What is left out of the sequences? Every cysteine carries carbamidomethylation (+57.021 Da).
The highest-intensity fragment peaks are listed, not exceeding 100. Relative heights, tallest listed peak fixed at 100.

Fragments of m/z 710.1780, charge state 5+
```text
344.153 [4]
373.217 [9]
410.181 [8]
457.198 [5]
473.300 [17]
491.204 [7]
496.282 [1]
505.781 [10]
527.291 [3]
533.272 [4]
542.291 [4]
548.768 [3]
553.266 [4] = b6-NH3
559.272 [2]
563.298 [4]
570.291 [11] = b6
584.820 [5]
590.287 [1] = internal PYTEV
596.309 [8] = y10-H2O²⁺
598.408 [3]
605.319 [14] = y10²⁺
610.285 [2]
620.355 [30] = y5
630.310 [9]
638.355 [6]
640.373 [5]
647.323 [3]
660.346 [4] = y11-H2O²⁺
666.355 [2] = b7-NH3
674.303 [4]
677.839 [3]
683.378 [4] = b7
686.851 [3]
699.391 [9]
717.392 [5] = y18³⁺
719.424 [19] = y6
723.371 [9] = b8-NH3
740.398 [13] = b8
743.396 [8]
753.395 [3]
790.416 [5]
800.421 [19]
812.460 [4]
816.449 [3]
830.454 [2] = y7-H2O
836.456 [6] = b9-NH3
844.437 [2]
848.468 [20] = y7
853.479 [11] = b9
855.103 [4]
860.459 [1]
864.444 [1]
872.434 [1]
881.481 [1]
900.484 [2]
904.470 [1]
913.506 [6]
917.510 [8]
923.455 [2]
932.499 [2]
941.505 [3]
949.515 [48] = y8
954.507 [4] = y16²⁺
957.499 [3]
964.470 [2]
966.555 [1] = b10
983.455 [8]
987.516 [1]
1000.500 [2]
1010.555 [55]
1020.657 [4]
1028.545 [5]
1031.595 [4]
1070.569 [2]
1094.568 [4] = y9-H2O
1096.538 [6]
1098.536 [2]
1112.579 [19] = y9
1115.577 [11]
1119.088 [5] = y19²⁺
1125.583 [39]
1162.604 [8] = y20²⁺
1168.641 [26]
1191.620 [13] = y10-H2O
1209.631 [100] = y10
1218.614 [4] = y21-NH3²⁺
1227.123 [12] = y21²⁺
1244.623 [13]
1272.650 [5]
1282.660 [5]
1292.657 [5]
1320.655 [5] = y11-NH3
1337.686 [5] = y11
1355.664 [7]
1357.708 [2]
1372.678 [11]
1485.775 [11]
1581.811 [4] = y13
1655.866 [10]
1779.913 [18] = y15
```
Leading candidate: NVAGDIIGIIQESSEIKPTPFQPYTEVFGIQR (0.99)
PTMs: none; Monoisotopic mass: 3545.8406 Da; Precursor error: +3.7 ppm; Share of listed intensity explained: 48%; Cleavages seen: 19 of 31; Neutral mass: 3545.854 Da; Residues whose order the peaks leave open: N1-I6, E15-I16, P18-T19, P20-F21, F28-R32

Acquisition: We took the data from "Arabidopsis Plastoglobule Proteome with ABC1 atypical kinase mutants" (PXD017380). Material from Arabidopsis thaliana was analysed. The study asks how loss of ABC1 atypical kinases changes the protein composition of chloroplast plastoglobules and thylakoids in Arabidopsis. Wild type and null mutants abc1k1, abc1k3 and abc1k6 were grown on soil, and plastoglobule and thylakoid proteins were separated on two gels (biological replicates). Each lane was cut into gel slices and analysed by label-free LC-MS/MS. Sample conditions: strain: Col-0; time: 2.5 weeks growth; medium: soil, 16 hour photoperiod. Proteins were proteolysed with trypsin. Mass spectrometer: Q Exactive.